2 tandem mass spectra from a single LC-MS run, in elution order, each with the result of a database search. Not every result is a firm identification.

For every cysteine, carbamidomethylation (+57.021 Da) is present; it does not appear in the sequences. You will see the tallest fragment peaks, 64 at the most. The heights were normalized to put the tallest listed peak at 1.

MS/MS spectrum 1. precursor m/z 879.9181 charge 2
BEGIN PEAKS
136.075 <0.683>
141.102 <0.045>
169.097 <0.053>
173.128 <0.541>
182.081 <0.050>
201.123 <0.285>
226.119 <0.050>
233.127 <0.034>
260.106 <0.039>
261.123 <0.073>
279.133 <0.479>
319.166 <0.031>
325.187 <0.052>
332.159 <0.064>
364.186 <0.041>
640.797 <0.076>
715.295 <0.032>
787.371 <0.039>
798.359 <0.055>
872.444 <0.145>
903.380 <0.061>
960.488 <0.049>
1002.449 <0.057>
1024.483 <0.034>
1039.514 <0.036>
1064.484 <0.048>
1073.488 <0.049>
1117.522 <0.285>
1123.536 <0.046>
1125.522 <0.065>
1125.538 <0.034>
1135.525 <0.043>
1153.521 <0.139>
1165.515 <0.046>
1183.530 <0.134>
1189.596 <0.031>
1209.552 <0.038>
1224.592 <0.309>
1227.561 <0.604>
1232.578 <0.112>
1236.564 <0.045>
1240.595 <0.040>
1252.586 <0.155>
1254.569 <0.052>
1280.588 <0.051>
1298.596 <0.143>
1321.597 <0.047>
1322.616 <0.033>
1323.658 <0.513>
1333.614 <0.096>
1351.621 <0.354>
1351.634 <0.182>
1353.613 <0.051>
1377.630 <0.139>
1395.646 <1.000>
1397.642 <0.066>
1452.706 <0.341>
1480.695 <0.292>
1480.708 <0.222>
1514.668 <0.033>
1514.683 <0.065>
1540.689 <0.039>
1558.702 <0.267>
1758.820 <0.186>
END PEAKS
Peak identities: no ion series assigned
Leading candidate: unknown

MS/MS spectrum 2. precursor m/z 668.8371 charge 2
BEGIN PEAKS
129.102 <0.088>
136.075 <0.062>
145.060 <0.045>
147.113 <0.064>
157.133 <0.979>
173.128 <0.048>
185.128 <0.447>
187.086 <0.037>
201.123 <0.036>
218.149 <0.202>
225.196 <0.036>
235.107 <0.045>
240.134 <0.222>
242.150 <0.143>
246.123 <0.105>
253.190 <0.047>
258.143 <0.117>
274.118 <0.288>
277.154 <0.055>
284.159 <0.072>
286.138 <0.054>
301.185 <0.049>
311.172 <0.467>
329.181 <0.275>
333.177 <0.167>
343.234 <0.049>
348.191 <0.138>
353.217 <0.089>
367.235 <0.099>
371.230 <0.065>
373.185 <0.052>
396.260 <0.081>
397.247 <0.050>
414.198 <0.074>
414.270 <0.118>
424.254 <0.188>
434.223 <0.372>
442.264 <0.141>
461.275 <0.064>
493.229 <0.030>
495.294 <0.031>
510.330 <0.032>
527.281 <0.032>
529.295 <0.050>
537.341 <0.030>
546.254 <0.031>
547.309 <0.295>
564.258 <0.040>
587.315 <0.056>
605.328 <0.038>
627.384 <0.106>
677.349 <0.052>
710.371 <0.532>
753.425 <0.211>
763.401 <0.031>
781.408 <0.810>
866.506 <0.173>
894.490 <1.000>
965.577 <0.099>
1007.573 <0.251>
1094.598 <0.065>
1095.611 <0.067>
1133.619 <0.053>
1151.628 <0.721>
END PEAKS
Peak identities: no ion series assigned
Leading candidate: not identified
Some peaks fit a peptide that may have been co-isolated: ALGSILAYLTDAK/2 at m/z 668.38, with y1 147.11, b2 185.13, y2 218.15, b3 242.15, b4 329.18, y3 333.18, y4 434.22, b5 442.26, y5 547.31, y6 710.37, y7 781.41, y8 894.49, y9 1007.57, y11 1151.63

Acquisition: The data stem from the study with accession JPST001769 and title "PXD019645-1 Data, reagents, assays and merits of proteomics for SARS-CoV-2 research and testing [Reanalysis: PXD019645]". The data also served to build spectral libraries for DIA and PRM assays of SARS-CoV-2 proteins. The sample was digested using trypsin. The instrument in this experiment was Orbitrap Fusion Lumos.